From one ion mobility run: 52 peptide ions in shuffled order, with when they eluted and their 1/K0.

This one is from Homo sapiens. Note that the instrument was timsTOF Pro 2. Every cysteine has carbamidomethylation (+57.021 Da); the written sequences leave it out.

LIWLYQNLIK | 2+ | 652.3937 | 90.6 min | 0.969
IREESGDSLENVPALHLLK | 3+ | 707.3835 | 70.5 min | 0.948
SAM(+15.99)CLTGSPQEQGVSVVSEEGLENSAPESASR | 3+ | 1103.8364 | 67.2 min | 1.139
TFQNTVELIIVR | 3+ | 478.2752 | 81.7 min | 0.800
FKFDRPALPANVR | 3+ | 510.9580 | 57.2 min | 0.892
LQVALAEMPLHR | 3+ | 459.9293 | 66.1 min | 0.823
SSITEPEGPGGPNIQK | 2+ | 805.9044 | 47.3 min | 1.044
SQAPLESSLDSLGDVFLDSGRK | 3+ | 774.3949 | 91.3 min | 1.032
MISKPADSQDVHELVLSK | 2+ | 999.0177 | 53.0 min | 1.214
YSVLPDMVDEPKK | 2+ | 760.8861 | 66.1 min | 1.054
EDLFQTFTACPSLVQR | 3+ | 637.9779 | 86.7 min | 0.918
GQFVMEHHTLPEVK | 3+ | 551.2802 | 49.5 min | 0.911
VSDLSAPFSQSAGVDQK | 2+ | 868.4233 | 59.5 min | 1.113
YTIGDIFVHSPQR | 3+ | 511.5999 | 67.5 min | 0.812
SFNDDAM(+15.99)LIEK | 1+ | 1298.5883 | 56.1 min | 1.421
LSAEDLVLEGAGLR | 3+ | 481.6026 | 84.0 min | 0.811
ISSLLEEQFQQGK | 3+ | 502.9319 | 63.0 min | 0.831
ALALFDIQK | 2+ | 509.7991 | 73.0 min | 0.859
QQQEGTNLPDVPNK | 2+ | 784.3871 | 45.1 min | 1.054
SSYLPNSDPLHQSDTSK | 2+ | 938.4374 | 51.4 min | 1.145
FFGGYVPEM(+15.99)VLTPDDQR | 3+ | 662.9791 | 80.3 min | 0.905
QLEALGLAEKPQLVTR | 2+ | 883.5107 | 66.3 min | 1.219
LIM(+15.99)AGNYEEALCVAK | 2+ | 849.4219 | 67.9 min | 1.103
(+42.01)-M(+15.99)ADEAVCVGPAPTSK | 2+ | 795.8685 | 48.1 min | 1.047
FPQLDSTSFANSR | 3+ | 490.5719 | 64.4 min | 0.819
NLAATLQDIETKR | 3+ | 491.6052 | 61.3 min | 0.818
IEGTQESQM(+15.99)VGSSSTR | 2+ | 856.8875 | 30.5 min | 1.059
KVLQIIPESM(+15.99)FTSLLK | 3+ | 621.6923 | 85.4 min | 0.908
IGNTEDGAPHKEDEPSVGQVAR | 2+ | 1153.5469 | 37.3 min | 1.248
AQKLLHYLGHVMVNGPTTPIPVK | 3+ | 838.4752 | 69.1 min | 1.033
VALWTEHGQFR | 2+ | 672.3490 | 54.9 min | 1.004
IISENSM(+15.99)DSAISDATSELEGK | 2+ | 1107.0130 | 69.7 min | 1.233
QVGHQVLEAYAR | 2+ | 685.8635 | 42.2 min | 1.032
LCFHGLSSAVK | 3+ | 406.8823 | 52.3 min | 0.820
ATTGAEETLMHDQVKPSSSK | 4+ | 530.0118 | 38.8 min | 0.891
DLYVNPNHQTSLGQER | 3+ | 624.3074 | 49.2 min | 0.865
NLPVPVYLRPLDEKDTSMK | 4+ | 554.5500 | 72.9 min | 0.903
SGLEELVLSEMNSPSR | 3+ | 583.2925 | 85.6 min | 0.885
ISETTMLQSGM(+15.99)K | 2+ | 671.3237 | 45.4 min | 0.978
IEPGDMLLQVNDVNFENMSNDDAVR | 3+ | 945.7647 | 93.7 min | 1.033
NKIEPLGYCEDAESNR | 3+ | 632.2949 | 45.2 min | 0.879
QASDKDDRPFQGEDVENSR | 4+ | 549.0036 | 33.8 min | 0.870
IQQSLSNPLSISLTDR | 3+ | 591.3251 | 76.8 min | 0.918
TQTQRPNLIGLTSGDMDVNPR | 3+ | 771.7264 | 65.9 min | 1.063
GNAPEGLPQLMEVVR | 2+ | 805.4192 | 82.5 min | 1.072
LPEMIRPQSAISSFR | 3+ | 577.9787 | 68.7 min | 0.871
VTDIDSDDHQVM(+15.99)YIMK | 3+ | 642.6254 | 57.0 min | 0.944
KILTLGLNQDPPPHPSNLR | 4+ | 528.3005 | 58.0 min | 0.900
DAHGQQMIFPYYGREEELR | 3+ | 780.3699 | 65.2 min | 1.027
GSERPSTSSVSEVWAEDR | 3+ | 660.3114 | 52.7 min | 0.888
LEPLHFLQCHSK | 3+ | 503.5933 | 56.0 min | 0.795
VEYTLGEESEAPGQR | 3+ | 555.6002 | 50.6 min | 0.894